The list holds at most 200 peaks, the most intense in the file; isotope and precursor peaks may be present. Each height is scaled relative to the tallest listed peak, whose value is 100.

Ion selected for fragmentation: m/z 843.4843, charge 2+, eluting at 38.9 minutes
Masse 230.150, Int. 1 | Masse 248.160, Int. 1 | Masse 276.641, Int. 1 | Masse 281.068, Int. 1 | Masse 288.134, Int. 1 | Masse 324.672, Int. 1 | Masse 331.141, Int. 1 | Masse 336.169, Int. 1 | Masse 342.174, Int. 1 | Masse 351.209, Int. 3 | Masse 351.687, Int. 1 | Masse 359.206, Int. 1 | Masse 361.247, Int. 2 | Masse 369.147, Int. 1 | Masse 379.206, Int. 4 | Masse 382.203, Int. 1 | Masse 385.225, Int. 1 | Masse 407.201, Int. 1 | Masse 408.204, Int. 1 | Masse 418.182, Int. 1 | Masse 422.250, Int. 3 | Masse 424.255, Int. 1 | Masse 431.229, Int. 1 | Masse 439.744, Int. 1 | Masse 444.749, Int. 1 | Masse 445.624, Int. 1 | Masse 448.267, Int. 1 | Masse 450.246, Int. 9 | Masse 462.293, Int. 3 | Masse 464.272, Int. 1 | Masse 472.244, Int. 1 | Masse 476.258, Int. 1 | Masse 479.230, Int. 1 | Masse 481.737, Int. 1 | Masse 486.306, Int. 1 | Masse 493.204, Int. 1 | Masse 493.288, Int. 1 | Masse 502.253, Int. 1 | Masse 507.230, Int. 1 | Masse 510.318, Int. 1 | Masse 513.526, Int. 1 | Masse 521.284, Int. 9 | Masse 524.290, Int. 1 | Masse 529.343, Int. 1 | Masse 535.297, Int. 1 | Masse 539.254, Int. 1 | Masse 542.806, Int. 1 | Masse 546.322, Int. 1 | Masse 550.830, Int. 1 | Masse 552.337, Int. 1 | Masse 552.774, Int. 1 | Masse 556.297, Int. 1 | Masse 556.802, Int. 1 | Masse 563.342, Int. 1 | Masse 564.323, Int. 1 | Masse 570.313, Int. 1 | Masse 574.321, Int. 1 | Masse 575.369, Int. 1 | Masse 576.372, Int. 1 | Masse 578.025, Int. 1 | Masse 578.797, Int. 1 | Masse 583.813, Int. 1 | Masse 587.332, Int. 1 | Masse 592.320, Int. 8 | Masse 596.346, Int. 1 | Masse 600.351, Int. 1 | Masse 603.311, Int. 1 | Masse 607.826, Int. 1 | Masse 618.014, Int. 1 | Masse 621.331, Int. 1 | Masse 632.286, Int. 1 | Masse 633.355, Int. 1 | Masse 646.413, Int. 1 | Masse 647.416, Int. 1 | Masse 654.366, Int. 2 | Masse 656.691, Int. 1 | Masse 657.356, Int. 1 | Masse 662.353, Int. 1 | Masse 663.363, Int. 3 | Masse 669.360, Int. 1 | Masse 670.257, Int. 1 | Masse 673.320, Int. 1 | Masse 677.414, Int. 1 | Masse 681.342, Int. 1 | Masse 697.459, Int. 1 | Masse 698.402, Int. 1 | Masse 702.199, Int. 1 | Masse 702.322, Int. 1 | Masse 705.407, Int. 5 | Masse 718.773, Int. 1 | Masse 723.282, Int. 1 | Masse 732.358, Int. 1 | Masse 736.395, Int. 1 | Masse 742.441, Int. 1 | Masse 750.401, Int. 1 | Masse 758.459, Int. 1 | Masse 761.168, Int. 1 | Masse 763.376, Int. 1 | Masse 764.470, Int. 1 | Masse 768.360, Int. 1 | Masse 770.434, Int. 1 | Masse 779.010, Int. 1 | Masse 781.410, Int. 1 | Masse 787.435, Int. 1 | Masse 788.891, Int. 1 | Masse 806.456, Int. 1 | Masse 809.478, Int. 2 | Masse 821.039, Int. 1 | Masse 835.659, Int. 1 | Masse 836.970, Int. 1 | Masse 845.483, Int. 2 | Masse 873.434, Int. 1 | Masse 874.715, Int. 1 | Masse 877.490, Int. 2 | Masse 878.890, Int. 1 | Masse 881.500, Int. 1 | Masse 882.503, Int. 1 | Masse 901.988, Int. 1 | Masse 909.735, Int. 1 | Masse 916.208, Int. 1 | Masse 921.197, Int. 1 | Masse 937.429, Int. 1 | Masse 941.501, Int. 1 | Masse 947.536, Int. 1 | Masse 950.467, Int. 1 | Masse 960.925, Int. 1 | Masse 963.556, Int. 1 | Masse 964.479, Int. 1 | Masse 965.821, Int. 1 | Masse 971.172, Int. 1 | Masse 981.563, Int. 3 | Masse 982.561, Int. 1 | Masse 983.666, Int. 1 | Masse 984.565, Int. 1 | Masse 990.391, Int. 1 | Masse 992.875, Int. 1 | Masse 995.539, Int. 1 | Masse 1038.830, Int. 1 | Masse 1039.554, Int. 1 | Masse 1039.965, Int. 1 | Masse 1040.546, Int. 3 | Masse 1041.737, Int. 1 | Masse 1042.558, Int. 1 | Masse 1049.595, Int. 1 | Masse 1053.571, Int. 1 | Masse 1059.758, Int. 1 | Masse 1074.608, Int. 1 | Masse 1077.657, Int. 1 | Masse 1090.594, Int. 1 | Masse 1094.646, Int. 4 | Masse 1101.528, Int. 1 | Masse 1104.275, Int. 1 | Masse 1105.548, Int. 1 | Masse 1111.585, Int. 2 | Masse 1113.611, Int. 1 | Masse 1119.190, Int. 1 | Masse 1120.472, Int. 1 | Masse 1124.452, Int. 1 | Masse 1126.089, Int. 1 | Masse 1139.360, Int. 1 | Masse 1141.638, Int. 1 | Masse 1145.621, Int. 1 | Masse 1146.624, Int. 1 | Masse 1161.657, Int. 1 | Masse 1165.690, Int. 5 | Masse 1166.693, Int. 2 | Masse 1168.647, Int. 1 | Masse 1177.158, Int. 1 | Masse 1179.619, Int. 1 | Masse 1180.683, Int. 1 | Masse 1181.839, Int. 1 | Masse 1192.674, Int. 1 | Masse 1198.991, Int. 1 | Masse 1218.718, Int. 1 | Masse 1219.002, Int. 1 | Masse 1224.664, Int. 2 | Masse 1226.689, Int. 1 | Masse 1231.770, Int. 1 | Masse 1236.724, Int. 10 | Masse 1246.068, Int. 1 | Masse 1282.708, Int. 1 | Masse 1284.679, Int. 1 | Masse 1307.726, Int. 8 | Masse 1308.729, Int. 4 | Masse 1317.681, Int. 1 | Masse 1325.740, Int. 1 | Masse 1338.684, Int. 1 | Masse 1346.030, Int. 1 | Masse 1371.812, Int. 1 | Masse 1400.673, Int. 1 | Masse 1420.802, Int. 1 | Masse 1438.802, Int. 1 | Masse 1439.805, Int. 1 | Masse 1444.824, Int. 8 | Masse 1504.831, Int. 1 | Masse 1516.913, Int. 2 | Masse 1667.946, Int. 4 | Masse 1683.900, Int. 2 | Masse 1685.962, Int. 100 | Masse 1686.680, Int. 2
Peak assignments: 248.160 = y2, 361.247 = y3, 462.293 = y4, 575.369 = y5, 646.413 = y6, 809.478 = y7, 981.563 = y9, 1094.646 = y10, 1165.690 = y11, 1236.724 = y12, 1444.824 = y14, 379.206 = b4, 450.246 = b5, 521.284 = b6, 592.320 = b7, 705.407 = b8, 806.456 = b9, 877.490 = b10, 1040.546 = b11, 1111.585 = b12, 556.297 = b12^2, 1224.664 = b13, 1325.740 = b14, 663.363 = b14^2, 1438.802 = b15, 770.434 = b16^2, 230.150 = y2-H2O, 963.556 = y9-H2O, 1218.718 = y12-H2O, 574.321 = b7-H2O, 1307.726 = b14-H2O, 654.366 = b14-H2O^2, 1420.802 = b15-H2O, 422.250 = a5, 493.288 = a6, 564.323 = a7, 677.414 = a8, 1685.962 = parent, 576.372 = y5 iso1, 647.416 = y6 iso1, 982.561 = y9 iso1, 1166.693 = y11 iso1, 1308.729 = b14-H2O iso1, 1439.805 = b15 iso1
First choice: LGAHAAAITAYALTLTK (0.99)
Modified residues: none | Theoretical neutral mass: 1684.9512 Da | Measured neutral mass: 1684.954 Da | Stretches of unproven order: L1-A3

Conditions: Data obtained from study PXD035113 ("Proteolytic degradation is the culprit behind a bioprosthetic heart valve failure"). The sample comes from Homo sapiens. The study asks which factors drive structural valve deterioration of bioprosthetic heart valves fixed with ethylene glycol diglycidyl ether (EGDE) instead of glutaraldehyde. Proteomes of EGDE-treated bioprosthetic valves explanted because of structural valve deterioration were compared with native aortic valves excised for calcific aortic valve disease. Protease used: trypsin. Spectra from maXis.